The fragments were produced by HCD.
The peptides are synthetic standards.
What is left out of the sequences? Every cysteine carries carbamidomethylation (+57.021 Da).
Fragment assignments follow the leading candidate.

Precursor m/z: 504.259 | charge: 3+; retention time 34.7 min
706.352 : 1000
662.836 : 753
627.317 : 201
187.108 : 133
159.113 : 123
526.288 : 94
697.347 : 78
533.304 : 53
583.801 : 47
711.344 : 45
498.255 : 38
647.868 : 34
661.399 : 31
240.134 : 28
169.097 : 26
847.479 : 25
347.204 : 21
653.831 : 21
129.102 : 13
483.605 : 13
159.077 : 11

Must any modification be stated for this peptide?
No, none to report.

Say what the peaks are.
159.077 internal SA, 159.113 a2, 169.097 b2-H2O, 187.108 b2, 240.134 b3-H2O, 347.204 y3, 498.255 prec-H2O+++, 526.288 y9++, 533.304 y5, 583.801 y10++, 627.317 y11++, 653.831 y12-H2O++, 661.399 y6, 662.836 y12++, 697.347 y13-H2O++, 706.352 y13++, 847.479 y7

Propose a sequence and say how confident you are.
1. VSASDGFWKSVATR (confidence 99%)

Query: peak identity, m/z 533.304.
You are looking at y5 at m/z 533.304, which corresponds to the last 5 residues (SVATR), charge 1+.